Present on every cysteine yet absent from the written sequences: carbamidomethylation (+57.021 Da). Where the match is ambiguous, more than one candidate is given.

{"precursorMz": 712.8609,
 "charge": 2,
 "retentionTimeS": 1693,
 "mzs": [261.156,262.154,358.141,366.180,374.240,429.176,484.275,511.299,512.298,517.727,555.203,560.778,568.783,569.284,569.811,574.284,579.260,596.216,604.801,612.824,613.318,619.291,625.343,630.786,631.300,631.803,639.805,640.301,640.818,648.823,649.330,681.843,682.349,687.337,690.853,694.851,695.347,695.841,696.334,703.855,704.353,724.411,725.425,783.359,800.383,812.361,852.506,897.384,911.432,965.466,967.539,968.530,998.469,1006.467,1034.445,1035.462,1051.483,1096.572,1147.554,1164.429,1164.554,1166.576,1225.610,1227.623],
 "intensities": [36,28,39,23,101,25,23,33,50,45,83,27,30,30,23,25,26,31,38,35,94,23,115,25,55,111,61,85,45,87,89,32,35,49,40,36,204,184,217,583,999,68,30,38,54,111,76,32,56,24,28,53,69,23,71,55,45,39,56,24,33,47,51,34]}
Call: QAEEDKVNHINK [tentative, 50%]; alternatively QAEEDKVNHLNK [tentative, 50%]
I/L variants: identical fragment masses.
Measured neutral mass: 1423.707 Da
Marked peaks for the leading candidate: p-NH3++ at 704.353; p-H2O++ at 703.855; y5 at 625.343; y3 at 374.240; y10++ at 613.318; y11++ 13C at 649.330; y11++ at 648.823; b11++ 13C at 640.301; b5-H2O at 555.203; y7 at 852.506; b9-NH3 at 1034.445; y6 at 724.411; b11++ at 639.805; b10-NH3 at 1147.554; b11-NH3++ at 631.300; b7 at 800.383; y10 at 1225.610; b9-NH3++ at 517.727; b9 at 1051.483; y9 at 1096.572; y10-NH3++ at 604.801; b7-NH3 at 783.359; y2 at 261.156; y4 at 511.299; b10 at 1164.554; b8-NH3 at 897.384; y8 at 967.539; b10-NH3++ at 574.284; y8++ at 484.275

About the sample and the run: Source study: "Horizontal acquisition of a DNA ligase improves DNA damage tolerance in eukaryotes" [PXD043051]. The origin of the sample is Adineta vaga. Experimental condition: material: whole animal soluble protein extract. The peptides come from proteins digested with trypsin. The data come from timsTOF Pro.